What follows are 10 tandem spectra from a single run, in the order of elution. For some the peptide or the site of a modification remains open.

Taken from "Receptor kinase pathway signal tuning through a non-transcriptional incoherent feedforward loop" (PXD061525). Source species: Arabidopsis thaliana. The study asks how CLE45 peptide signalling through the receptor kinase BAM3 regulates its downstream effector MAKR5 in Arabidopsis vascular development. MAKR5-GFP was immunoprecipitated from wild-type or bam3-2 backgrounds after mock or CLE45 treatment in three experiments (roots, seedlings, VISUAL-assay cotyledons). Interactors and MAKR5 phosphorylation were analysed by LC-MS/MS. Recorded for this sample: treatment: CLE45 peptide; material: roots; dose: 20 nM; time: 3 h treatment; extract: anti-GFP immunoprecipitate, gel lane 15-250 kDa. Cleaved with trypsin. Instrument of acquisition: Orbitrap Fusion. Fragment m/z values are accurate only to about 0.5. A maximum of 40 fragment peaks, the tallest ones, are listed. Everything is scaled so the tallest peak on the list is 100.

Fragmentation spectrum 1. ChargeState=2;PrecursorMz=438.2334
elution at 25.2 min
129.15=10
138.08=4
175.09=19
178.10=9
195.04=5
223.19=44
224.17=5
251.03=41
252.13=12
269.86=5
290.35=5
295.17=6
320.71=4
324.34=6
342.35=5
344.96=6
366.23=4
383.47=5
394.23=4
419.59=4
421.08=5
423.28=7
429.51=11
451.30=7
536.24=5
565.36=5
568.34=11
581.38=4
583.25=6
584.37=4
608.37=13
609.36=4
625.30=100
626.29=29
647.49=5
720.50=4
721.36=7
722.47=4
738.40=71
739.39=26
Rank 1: HLGNAAHR
P(correct): 0.99
Elemental formula: C36H58N16O10; Precursor error: +0.1 ppm; Matched intensity: 75%; Bond coverage: 4 of 7; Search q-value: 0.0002
Fragment annotation: 175.09 y1, 568.34 y5, 625.30 y6, 738.40 y7, 251.03 b2, 295.17 y2-NH3, 366.23 y3-NH3, 608.37 y6-NH3, 721.36 y7-NH3, 223.19 a2, 394.23 a4, 536.24 a6, 429.51 precursor-H2O 2+, 609.36 y6-NH3 isotope, 626.29 y6 isotope, 722.47 y7-NH3 isotope, 739.39 y7 isotope

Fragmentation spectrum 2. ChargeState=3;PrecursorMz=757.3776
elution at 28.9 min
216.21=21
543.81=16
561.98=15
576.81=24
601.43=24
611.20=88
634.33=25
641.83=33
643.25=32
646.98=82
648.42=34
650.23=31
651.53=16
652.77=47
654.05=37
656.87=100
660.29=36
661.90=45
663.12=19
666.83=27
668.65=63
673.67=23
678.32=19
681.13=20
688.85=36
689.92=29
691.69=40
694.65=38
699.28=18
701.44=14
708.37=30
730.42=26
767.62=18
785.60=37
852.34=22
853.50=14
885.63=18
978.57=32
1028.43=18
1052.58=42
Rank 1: SQVSVAADKNM[Oxidation]APSTSGTPIHR
P(correct): 0.90
Elemental formula: C93H156N30O34S; Precursor error: -0.5 ppm; Matched intensity: 19%; Bond coverage: 6 of 21; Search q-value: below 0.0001
Fragment annotation: 767.62 y7, 1052.58 y10, 885.63 y17 2+, 978.57 y19 2+, 652.77 y19 3+, 1028.43 y20 2+, 216.21 b2, 643.25 b7, 730.42 a8

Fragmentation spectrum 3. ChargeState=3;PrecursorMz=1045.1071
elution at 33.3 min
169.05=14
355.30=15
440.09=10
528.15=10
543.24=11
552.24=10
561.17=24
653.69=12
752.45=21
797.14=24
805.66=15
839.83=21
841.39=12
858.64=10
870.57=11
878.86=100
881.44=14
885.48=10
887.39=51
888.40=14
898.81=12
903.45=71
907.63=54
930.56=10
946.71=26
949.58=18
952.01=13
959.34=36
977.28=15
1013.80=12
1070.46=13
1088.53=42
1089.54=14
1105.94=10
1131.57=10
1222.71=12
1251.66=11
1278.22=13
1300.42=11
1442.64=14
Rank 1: GGEQADEGKSEPEQPASAEAMETENPAEGST
P(correct): 0.60
Fragment annotation: 561.17 y6, 959.34 b10, 1088.53 b11, 1442.64 b14, 805.66 b16 2+, 949.58 b19 2+, 543.24 y6-H2O, 887.39 y9-H2O, 1070.46 b11-H2O, 1105.94 b22-H2O 2+, 1278.22 b25-H2O 2+, 888.40 y9-H2O isotope, 1089.54 b11 isotope

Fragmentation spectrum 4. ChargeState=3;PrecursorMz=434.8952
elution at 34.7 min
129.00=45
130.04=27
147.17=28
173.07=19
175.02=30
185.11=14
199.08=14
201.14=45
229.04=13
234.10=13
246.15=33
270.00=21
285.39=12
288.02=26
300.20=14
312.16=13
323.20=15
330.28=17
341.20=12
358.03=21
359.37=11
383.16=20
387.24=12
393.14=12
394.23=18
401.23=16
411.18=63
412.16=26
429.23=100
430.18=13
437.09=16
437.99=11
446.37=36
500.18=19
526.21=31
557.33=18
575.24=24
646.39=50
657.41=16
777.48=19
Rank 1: DNKAPMAESLVK
P(correct): 0.99
Elemental formula: C55H95N15O19S; Precursor error: -0.9 ppm; Matched intensity: 46%; Bond coverage: 8 of 11; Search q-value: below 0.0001
Fragment annotation: 147.17 y1, 246.15 y2, 359.37 y3, 446.37 y4, 575.24 y5, 646.39 y6, 777.48 y7, 358.03 b3, 526.21 b5, 657.41 b6, 129.00 y1-H2O, 557.33 y5-H2O, 411.18 b4-H2O, 330.28 a3, 401.23 a4, 341.20 b3-NH3 or y3-H2O

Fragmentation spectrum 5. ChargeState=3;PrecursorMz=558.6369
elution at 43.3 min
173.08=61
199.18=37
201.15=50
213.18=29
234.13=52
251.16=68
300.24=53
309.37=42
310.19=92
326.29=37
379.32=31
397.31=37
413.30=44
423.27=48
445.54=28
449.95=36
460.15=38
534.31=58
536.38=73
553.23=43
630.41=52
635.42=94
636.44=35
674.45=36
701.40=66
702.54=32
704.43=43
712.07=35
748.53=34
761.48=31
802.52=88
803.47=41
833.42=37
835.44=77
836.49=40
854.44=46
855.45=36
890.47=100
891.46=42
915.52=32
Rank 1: LHGPEM[Oxidation]GTSIVLIYK
P(correct): 0.99
Elemental formula: C76H124N18O22S; Precursor error: +1.8 ppm; Matched intensity: 32%; Bond coverage: 8 of 14; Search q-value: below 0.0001
Fragment annotation: 310.19 y2, 423.27 y3, 536.38 y4, 635.42 y5, 748.53 y6, 835.44 y7, 251.16 b2, 534.31 b5, 636.44 y5 isotope, 836.49 y7 isotope

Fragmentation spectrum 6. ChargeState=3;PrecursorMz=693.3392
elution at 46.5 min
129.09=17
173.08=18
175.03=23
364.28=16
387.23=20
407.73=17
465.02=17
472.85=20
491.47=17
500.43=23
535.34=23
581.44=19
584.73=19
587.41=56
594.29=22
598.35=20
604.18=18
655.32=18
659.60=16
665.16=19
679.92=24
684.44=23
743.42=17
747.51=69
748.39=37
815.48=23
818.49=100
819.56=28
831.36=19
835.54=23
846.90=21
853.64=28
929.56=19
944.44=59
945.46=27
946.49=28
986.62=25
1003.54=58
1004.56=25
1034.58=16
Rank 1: LIHFSGC[Carbamidomethyl]EMGQAC[Carbamidomethyl]SIVLR
P(correct): 0.99
Elemental formula: C88H144N26O26S3; Precursor error: +2.4 ppm; Matched intensity: 62%; Bond coverage: 13 of 17; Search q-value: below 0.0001; Taxon: Arabidopsis thaliana
Fragment annotation: 175.03 y1, 387.23 y3, 500.43 y4, 587.41 y5, 747.51 y6, 818.49 y7, 946.49 y8, 1003.54 y9, 364.28 b3, 598.35 b5, 655.32 b6, 815.48 b7, 944.44 b8, 472.85 b8 2+, 929.56 y8-NH3, 748.39 y6 isotope, 819.56 y7 isotope, 945.46 b8 isotope, 1004.56 y9 isotope

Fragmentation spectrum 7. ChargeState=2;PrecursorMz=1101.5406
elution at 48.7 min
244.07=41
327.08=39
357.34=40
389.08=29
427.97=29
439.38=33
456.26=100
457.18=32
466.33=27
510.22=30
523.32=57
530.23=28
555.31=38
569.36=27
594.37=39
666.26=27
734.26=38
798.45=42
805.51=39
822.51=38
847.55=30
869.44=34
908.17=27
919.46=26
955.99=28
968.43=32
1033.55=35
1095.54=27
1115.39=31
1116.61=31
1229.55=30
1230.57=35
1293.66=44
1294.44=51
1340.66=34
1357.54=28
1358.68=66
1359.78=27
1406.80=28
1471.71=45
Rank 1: VLNEVLLQNM[Oxidation]YAGFAGSM[Oxidation]GR
P(correct): 0.90
Elemental formula: C95H152N26O30S2; Precursor error: +2.6 ppm; Matched intensity: 28%; Bond coverage: 8 of 19; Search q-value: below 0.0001
Fragment annotation: 466.33 y4, 523.32 y5, 594.37 y6, 798.45 y8, 869.44 y9, 1293.66 y12, 456.26 b4, 555.31 b5, 457.18 b4 isotope

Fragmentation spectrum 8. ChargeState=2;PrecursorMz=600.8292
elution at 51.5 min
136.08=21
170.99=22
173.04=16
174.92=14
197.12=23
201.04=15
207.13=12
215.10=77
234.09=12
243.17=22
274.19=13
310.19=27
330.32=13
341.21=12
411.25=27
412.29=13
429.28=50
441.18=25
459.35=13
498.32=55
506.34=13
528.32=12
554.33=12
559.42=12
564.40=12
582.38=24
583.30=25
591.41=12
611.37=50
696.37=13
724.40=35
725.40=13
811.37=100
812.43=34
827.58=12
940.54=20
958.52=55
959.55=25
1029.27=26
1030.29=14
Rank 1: ELFSLLSTYK
P(correct): 0.99
Elemental formula: C57H89N11O17; Precursor error: +0.0 ppm; Matched intensity: 57%; Bond coverage: 7 of 9; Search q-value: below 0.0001
Fragment annotation: 310.19 y2, 411.25 y3, 498.32 y4, 611.37 y5, 724.40 y6, 811.37 y7, 958.52 y8, 243.17 b2, 940.54 y8-H2O, 459.35 b4-H2O, 215.10 a2, 136.08 Imm-Y, 725.40 y6 isotope, 812.43 y7 isotope, 959.55 y8 isotope

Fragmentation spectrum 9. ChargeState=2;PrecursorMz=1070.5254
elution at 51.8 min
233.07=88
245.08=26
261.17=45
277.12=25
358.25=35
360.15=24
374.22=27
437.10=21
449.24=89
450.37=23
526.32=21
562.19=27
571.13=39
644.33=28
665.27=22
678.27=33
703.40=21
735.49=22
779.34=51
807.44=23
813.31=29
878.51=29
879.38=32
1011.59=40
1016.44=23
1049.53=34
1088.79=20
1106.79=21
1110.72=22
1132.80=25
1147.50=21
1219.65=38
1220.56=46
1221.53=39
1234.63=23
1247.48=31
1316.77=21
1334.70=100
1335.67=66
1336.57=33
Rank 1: HADPGSLGGSGLGLDPM[Oxidation]LPYLG
P(correct): 0.90
Elemental formula: C94H146N24O31S; Precursor error: +2.6 ppm; Matched intensity: 37%; Bond coverage: 8 of 21; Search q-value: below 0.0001
Fragment annotation: 449.24 y4, 562.19 y5, 678.27 b7, 735.49 b8, 879.38 b10, 1049.53 b12, 1219.65 b14, 1334.70 b15, 1016.44 y9-H2O, 1316.77 b15-H2O, 450.37 y4 isotope, 1335.67 b15 isotope

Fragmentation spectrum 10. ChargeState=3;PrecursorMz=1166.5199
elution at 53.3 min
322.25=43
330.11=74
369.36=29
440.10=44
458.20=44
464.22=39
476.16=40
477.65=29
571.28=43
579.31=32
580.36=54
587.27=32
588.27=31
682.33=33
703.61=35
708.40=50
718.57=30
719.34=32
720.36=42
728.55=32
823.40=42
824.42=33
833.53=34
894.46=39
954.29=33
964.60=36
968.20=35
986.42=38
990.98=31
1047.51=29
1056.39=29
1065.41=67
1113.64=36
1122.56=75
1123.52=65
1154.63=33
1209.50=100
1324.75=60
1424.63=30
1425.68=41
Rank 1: SDPSAIFDFSAFAVDEGFGLTNSGGNADEDAAFR
P(correct): 0.90
Elemental formula: C153H217N39O56; Precursor error: +1.4 ppm; Matched intensity: 48%; Bond coverage: 15 of 33; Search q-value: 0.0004
Fragment annotation: 322.25 y2, 464.22 y4, 579.31 y5, 708.40 y6, 823.40 y7, 894.46 y8, 1065.41 y10, 1122.56 y11, 1209.50 y12, 1424.63 y14, 964.60 y19 2+, 458.20 b5, 571.28 b6, 718.57 b7, 833.53 b8, 1047.51 y10-H2O, 1123.52 y11 isotope